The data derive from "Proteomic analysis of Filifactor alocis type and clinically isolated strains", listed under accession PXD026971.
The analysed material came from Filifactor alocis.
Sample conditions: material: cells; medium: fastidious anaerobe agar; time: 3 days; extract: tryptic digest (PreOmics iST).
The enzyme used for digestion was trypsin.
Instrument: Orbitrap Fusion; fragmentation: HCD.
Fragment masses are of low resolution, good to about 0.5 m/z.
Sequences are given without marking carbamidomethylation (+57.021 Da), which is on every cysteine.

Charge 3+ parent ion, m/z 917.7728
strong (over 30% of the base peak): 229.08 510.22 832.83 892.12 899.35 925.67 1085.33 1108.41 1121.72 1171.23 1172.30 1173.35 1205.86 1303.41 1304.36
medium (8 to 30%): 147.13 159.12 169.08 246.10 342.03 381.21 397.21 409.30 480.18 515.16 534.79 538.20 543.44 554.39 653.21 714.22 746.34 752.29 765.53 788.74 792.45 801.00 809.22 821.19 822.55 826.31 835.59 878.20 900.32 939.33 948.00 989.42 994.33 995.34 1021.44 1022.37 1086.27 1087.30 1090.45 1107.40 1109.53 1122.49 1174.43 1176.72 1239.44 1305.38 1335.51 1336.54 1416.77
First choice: IDIPAPDVNTNGQIMSWM(+15.99)VDEYVK (prob. 99%)
Modifications: oxidation on M18
Chemical formula: C121H187N29O40S2
Calculated mass: 2750.2932 Da
Bond coverage: 13 of 23
Protein's organism: Filifactor alocis
Measured neutral mass: 2750.297 Da
Stretches of unproven order: I1-D2, P4-A5, P6-Q13, M15-S16
Labelled peaks: {"y(9) or b(21)(2+)": 1172.30, "y(10)": 1303.41, "y(7)": 899.35, "b(2)": 229.08, "y(10) 13C": 1304.36, "y(21)(2+)": 1205.86, "b(5)": 510.22, "y(8)": 1085.33, "y(19)(2+)": 1121.72, "y(2)": 246.10, "y(6)": 752.29, "y(8) 13C": 1086.27, "y(8)(2+)": 543.44, "y(1)": 147.13, "b(20)(2+)": 1107.40, "y(5)": 653.21, "y(4)": 538.20, "b(3)": 342.03, "y(3)": 409.30, "b(13)": 1335.51, "imm W": 159.12, "b(13) 13C": 1336.54, "y(7) 13C": 900.32, "y(13)-H2O(2+)": 792.45}